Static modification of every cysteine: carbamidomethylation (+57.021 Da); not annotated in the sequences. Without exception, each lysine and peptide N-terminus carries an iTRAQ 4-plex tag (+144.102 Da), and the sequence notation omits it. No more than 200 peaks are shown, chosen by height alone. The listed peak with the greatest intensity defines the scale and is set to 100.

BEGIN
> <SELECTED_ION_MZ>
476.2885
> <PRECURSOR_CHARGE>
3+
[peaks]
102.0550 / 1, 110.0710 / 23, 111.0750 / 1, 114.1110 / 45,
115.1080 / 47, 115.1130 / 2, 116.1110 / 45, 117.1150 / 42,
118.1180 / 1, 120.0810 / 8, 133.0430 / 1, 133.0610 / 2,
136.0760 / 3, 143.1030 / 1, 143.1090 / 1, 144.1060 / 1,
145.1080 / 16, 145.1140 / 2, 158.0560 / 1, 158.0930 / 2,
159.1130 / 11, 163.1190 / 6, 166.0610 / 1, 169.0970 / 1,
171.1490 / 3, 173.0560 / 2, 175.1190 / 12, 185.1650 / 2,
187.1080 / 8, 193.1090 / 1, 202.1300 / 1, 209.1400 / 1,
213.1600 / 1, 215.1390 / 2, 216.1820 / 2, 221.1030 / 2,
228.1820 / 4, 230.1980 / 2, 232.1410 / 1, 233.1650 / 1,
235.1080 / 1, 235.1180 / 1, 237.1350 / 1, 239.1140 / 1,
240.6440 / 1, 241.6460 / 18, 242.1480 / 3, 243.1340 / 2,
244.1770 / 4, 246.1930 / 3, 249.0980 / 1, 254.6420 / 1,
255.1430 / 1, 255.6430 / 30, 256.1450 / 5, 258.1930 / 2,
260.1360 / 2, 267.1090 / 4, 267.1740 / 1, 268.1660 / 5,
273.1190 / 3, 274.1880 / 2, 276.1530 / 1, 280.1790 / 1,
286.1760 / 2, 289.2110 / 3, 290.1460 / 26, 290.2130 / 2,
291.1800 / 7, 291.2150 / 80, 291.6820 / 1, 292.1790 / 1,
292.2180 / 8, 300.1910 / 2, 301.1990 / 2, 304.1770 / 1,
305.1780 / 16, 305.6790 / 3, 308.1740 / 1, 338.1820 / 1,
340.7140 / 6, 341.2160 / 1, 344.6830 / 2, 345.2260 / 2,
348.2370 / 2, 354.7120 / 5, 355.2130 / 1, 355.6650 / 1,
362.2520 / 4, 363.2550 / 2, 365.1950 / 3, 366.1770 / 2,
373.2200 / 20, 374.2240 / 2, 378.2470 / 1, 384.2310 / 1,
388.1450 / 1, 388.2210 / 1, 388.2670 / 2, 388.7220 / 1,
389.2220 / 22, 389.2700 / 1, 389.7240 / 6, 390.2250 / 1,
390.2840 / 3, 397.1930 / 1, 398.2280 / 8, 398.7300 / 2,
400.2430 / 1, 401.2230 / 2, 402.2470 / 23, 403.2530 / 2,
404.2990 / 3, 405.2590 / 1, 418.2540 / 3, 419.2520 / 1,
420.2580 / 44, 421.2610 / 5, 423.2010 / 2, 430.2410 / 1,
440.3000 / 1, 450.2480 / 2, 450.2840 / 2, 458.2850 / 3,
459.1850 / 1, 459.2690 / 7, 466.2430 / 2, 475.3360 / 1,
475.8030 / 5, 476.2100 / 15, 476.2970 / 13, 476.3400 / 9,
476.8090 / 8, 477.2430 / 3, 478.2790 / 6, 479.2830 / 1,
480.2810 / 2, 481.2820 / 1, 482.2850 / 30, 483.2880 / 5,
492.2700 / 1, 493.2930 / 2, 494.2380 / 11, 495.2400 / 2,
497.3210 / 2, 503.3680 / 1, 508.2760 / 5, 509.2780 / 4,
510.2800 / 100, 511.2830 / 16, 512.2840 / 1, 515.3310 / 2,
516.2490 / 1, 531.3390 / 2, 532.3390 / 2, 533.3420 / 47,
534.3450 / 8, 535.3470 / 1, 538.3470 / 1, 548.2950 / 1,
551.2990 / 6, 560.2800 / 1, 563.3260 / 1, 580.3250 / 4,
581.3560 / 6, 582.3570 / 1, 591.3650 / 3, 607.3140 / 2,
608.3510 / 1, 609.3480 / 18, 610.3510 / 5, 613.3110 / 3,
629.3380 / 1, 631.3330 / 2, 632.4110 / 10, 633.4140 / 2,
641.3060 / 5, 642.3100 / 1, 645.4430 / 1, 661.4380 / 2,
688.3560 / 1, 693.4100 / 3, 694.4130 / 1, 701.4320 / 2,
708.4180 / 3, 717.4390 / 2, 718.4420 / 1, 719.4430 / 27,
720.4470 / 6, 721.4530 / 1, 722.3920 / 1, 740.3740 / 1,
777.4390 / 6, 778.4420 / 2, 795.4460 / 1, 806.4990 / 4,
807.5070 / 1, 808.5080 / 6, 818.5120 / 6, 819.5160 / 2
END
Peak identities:
291.22: y1+ +K
420.26: y2+ +E
533.34: y3+ +L
267.17: y3++
632.41: y4+ +V
719.44: y5+ +S
818.51: y6+ +V
244.18: b1+ +V
373.22: b2+ +E
510.28: b3+ +H
255.64: b3++
609.35: b4+ +V
305.18: b4++
708.42: b5+ +V
354.71: b5++
795.45: b6+ +S
398.23: b6++
274.19: y1-NH3+
402.25: y2-H2O+
515.33: y3-H2O+
701.43: y5-H2O+
450.28: y7-H2O++
492.27: b3-H2O+
777.44: b6-H2O+
389.22: b6-H2O++
216.18: a1+
345.23: a2+
482.29: a3+
581.36: a4+
159.11: int VS-CO
169.10: int VS-H2O
185.17: int VL-CO
187.11: int VS
209.14: int HV-CO
213.16: int VL
215.14: int LE-CO
237.14: int HV
239.11: int EH-CO
243.13: int LE
249.10: int EH-H2O
267.11: int EH
268.17: int VVS-H2O
286.18: int VVS
300.19: int SVL
366.18: int EHV
102.06: imm. E
110.07: imm. H
145.11: cleaved tag
114.11: reporter
115.11: reporter
115.11: reporter
116.11: reporter
117.12: reporter
111.08: imm. H 13C
118.12: reporter 13C
256.15: b3++ 13C
292.22: y1+ 13C
305.68: b4++ 13C
355.21: b5++ 13C
374.22: b2+ 13C
389.72: b6-H2O++ 13C
390.23: b6-H2O++ 13C2
398.73: b6++ 13C
403.25: y2-H2O+ 13C
421.26: y2+ 13C
483.29: a3+ 13C
511.28: b3+ 13C
512.28: b3+ 13C2
534.35: y3+ 13C
535.35: y3+ 13C2
582.36: a4+ 13C
610.35: b4+ 13C
633.41: y4+ 13C
720.45: y5+ 13C
721.45: y5+ 13C2
778.44: b6-H2O+ 13C
819.52: y6+ 13C
Potential peptides:
1) VEHVVSVLEK: 0.99
Modified residues: only the fixed ones
Intensity explained: 71%
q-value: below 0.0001
From protein: UDP-glucose:glycoprotein glucosyltransferase 1 (Uggt1, Q6P5E4)
Residues: 586-595
Neutral mass: 1425.844 Da
Stretches of unproven order: none

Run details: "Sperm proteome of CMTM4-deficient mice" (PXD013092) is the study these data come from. Biological source: Mus musculus. Conditions of this sample: material: sperm; itraq mix: Cmtm4 knockout and wild type. The proteins underwent trypsin digestion. Acquired on Q Exactive.